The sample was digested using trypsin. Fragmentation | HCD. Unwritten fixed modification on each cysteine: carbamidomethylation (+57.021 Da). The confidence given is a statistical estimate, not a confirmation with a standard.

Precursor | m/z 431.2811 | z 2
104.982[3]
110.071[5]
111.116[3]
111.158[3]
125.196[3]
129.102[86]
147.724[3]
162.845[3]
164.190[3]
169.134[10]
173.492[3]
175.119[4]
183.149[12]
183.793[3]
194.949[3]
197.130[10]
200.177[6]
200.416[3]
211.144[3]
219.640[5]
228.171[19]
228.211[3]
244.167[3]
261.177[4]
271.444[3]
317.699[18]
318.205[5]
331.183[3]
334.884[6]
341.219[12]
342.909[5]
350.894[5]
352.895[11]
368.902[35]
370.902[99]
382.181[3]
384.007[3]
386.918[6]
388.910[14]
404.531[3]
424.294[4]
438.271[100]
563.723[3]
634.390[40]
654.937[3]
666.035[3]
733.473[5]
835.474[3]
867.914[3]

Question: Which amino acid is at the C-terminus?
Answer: K = lysine.

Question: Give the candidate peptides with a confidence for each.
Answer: {"KVPVPPPK": "95%"}

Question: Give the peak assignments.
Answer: 244.17 y(2), 341.22 y(3), 438.27 y(4), 219.64 y(4)++, 634.39 y(6), 317.70 y(6)++, 733.47 y(7), 228.17 b(2), 424.29 b(4), 261.18 b(5)++, 129.10 y(1)-H2O, 211.14 b(2)-NH3, 200.18 a(2)